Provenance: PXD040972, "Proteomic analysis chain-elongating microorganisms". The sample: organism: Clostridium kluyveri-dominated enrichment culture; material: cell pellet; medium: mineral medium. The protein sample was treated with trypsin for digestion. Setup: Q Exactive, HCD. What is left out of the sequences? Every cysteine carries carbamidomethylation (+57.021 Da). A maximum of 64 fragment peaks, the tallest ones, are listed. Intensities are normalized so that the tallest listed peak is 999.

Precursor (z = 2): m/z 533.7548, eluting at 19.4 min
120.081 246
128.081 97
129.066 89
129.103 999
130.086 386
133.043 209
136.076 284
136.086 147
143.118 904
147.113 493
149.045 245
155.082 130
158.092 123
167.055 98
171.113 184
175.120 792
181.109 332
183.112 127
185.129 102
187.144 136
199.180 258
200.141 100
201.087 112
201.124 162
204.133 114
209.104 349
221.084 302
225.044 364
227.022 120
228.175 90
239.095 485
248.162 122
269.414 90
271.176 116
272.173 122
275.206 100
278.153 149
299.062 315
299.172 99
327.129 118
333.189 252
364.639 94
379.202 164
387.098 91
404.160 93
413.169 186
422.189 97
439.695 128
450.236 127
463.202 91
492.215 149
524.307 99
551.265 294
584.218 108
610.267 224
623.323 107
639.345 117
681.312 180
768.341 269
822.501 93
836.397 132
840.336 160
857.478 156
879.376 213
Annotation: y1-18 129.103 | y1-17 130.086 | imm(C(cam)) 133.043 | a2 143.118 | y1 147.113 | b2 171.113 | a3 271.176 | y2 278.153 | b3 299.172 | y3 379.202 | internal ACAT 404.160 | y8-18^2 439.695 | y4 450.236 | y5 610.267 | y6 681.312 | y7 768.341 | y8-17 879.376
Match: GIQSACATMK (99%)
Modifications: only the fixed ones; Theoretical neutral mass: 1065.4947 Da; Precursor mass error: +0.3 ppm; Backbone bonds with an ion: 8 of 9; Precursor neutral mass: 1065.495 Da; Residues whose order the peaks leave open: G1-I2